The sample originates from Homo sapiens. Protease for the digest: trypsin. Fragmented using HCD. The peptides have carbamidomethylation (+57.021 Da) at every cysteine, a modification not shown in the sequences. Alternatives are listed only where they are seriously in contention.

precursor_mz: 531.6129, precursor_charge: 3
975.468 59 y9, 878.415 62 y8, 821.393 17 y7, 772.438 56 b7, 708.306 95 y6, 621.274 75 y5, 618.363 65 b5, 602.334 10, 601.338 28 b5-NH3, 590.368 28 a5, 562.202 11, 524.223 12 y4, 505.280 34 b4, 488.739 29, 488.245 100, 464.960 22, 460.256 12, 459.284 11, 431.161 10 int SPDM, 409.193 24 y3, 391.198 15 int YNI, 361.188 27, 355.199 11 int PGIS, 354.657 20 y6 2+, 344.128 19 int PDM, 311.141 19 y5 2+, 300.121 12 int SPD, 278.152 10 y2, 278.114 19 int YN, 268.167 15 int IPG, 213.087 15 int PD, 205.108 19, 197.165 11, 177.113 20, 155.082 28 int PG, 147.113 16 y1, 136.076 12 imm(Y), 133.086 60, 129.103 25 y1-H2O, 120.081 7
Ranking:
#1 KVYNIPGISPDMMK	99%
Modified residues: none
Calculated mass: 1591.8102 Da
Measured neutral mass: 1591.817 Da
Order taken from the database: K1-N4